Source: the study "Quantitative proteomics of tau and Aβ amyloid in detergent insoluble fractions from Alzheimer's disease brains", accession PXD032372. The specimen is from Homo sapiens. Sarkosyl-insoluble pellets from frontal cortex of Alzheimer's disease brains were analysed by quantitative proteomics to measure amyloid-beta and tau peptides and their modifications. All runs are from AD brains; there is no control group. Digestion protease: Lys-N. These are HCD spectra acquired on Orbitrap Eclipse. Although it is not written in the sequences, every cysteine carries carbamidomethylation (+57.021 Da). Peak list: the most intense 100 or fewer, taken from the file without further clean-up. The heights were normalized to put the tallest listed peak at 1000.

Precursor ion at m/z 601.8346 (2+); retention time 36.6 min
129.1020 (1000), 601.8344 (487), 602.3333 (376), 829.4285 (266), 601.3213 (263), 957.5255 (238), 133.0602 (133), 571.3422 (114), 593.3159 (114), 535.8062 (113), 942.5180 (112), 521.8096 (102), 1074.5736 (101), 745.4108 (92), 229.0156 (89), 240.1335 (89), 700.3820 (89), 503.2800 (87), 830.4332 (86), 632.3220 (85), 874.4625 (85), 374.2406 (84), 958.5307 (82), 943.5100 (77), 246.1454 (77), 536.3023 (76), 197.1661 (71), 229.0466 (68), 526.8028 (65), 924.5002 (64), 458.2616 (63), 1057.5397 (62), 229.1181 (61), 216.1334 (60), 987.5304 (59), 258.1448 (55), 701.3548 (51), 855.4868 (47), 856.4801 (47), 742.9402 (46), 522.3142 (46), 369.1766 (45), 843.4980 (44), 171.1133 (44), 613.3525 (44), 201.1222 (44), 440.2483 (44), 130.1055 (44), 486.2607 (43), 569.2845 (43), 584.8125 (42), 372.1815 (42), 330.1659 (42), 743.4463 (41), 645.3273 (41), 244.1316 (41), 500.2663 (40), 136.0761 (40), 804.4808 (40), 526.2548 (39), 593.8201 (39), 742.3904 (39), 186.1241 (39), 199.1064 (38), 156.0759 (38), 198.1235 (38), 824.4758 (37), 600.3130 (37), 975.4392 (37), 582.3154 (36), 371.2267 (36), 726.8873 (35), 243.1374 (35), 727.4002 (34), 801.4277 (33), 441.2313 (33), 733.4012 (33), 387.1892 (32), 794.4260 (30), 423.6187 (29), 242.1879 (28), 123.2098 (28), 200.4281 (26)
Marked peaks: 133.0602 y1+ | 246.1454 y2+ | 374.2406 y3+ | 503.2800 y4+ | 632.3220 y5+ | 745.4108 y6+ | 874.4625 y7+ | 987.5304 y8+ | 1074.5736 y9+ | 216.1334 b2+ | 458.2616 b4+ | 571.3422 b5+ | 700.3820 b6+ | 829.4285 b7+ | 957.5255 b8+ | 535.8062 b9++ | 229.1181 y2-NH3+ | 486.2607 y4-NH3+ | 727.4002 y6-H2O+ | 1057.5397 y9-NH3+ | 198.1235 b2-H2O+ | 199.1064 b2-NH3+ | 440.2483 b4-H2O+ | 441.2313 b4-NH3+ | 526.8028 b9-H2O++ | 801.4277 a7+ | 593.3159 precursor-NH3++ | 601.8344 precursor++ | 201.1222 int. SL | 240.1335 int. EK-H2O | 242.1879 int. KI | 258.1448 int. EK | 330.1659 int. SLE | 369.1766 int. EEK-H2O | 371.2267 int. EKI | 387.1892 int. EEK | 500.2663 int. IEEK | 593.8201 precursor-NH3++ isotope | 602.3333 precursor++ isotope | 830.4332 b7+ isotope | 958.5307 b8+ isotope
Peptide: KSLEIEEKIN (99%)
Molecular formula: C52H91N13O19; Mass error: -0.6 ppm; Intensity explained: 54%; Backbone bonds with an ion: 9 of 9; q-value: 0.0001; Measured neutral mass: 1201.655 Da; Order not fixed by the main ion series: none